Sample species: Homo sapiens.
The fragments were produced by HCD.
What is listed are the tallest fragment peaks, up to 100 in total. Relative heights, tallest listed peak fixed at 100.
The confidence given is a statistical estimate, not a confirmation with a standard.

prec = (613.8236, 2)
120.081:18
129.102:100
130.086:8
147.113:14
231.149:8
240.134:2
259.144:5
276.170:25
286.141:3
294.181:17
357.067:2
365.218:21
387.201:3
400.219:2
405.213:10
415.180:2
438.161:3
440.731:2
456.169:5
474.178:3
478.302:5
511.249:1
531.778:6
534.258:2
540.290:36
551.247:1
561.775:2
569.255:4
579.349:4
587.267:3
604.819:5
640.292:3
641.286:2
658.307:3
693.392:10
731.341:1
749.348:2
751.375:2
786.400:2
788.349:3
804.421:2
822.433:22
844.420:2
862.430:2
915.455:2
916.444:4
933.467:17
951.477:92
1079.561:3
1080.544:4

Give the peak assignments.
imm F = 120.081 | y1-H2O+ = 129.102 | y1-NH3+ = 130.086 | y1+ = 147.113 | b2-NH3+ = 259.144 | b2+ = 276.170 | y2+ = 294.181 | y3+ = 365.218 | b3-H2O+ = 387.201 | int(NTIA) = 400.219 | b3+ = 405.213 | y4+ = 478.302 | y9-NH3++ = 531.778 | b4+ = 534.258 | y9++ = 540.290 | y5+ = 579.349 | precursor-H2O++ = 604.819 | y6+ = 693.392 | b6-H2O+ = 731.341 | b6+ = 749.348 | y7-H2O+ = 804.421 | y7+ = 822.433 | b7-H2O+ = 844.420 | b7+ = 862.430 | b8-H2O+ = 915.455 | b8-NH3+ = 916.444 | b8+ = 933.467 | y8+ = 951.477 | b9+ = 1080.544

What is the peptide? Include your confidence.
- FKEENTIAFK (99%)

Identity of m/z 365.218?
The peak at m/z 365.218 belongs to y3+, i.e. the last 3 residues (AFK), charge 1+.

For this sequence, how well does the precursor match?
By calculation the m/z is 613.8244, which means an error of -1.3 ppm.

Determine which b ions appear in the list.
b2, b3, b4, b6, b7, b8 and b9.

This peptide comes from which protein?
Mucolipin-3 (MCOLN3, Q8TDD5), residues 90 to 99.